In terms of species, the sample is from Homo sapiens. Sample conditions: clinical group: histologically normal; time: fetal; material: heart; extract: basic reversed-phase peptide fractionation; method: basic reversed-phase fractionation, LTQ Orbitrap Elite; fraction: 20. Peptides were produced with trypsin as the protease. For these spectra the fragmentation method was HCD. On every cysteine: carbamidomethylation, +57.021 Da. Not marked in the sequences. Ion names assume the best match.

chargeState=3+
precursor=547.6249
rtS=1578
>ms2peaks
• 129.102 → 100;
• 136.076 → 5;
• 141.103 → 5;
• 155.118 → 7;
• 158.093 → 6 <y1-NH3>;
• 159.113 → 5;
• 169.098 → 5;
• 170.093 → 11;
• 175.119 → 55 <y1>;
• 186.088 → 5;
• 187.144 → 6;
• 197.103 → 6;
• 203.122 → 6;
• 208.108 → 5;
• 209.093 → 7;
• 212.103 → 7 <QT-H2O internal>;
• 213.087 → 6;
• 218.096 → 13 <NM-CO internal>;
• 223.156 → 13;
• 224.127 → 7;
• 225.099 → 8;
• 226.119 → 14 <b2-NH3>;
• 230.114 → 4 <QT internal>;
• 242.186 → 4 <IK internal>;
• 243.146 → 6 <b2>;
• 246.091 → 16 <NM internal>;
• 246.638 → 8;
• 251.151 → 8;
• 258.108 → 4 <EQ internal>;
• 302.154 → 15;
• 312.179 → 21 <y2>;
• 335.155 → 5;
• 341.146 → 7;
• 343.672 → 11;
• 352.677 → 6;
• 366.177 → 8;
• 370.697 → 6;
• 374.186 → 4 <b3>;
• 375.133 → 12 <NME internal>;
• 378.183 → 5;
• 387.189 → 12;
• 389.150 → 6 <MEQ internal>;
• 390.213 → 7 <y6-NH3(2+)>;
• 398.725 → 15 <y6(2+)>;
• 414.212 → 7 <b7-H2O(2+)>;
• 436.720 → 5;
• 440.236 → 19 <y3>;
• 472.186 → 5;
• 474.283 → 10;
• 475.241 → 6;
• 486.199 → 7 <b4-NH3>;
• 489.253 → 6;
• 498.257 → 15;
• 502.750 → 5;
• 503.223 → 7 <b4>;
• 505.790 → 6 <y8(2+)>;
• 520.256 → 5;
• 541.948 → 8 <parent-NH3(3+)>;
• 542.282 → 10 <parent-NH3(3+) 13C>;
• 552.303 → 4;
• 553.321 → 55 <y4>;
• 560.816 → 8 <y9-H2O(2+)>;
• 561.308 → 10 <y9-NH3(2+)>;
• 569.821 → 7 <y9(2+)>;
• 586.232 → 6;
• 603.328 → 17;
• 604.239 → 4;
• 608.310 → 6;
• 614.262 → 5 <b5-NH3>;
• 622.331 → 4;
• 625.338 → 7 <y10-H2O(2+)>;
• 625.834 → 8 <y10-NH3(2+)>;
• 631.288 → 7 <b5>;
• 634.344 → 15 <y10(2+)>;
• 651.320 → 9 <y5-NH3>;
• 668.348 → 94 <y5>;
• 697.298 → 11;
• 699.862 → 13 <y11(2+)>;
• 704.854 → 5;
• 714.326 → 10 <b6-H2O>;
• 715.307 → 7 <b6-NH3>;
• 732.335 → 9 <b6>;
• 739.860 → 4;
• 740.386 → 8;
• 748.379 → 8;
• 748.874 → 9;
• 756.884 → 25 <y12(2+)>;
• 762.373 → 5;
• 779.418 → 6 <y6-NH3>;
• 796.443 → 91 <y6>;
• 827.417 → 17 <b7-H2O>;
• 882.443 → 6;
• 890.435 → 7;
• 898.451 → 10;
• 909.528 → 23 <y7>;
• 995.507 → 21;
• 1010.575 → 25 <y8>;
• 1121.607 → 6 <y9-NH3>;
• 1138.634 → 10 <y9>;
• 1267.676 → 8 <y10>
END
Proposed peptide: KNMEQTIKDLQHR, probability 99%
Mods: none
Molecular formula: C68H117N23O22S
Calculated monoisotopic mass: 1639.8464 Da
Explained intensity: 60%
Backbone bonds with an ion: 12 of 12
Measured neutral mass: 1639.853 Da
Residues whose order the peaks leave open: none